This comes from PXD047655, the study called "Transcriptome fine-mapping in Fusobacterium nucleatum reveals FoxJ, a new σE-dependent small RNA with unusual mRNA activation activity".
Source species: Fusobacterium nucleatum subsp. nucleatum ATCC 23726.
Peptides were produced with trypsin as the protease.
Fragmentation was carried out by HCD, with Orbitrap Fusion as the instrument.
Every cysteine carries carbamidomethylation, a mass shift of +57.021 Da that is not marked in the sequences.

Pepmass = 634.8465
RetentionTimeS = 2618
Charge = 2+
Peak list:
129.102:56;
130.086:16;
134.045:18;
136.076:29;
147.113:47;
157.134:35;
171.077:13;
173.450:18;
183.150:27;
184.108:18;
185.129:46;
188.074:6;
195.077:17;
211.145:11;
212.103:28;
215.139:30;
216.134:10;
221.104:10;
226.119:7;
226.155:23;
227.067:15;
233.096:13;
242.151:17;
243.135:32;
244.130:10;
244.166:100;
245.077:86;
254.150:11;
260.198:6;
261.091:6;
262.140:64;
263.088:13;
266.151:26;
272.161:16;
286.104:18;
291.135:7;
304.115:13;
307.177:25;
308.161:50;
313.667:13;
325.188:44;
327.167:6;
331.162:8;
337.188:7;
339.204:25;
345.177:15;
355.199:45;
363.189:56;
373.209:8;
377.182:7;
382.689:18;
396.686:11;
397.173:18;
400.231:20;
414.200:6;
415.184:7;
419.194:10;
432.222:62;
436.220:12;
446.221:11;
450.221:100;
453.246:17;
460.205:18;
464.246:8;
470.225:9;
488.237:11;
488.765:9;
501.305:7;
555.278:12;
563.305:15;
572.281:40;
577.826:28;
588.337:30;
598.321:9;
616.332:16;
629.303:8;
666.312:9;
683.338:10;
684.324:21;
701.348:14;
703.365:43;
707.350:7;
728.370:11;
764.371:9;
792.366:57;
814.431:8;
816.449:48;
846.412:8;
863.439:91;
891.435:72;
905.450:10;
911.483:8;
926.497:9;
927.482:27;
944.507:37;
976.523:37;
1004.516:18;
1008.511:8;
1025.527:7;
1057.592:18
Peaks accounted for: [(244.166, "y2"), (129.102, "y1-H2O"), (308.161, "b3-NH3"), (816.449, "y7"), (147.113, "y1"), (355.199, "y3-H2O"), (325.188, "b3"), (703.365, "y6"), (944.507, "y8"), (588.337, "y5"), (212.103, "b2"), (577.826, "y10^2"), (927.482, "y8-NH3"), (339.204, "int PLQ"), (307.177, "b3-H2O"), (226.155, "y2-H2O"), (1057.592, "y9"), (184.108, "a2"), (460.205, "int DSKE"), (453.246, "b4"), (195.077, "b2-NH3"), (130.086, "y1-NH3"), (345.177, "int SKE"), (436.220, "b4-NH3"), (926.497, "y8-H2O"), (464.246, "y8-NH3^2"), (1008.511, "b9-NH3"), (373.209, "y3"), (331.162, "int DSK"), (501.305, "y4"), (1025.527, "b9"), (327.167, "int SKE-H2O")]
Best candidate: NPLQLDSKEPK
How sure: 50%
Other possibilities: NPLQIDSKEPK 50%
These differ only by I and L, which have the same mass.
Measured neutral mass: 1267.678 Da
Probable second peptide in the scan: RKDGDYGVIED, 2+, precursor 633.80. Ions: y1 134.045, y2 263.088, b3 400.231, b5 572.281, b7 792.366, b8 891.435, b9 1004.516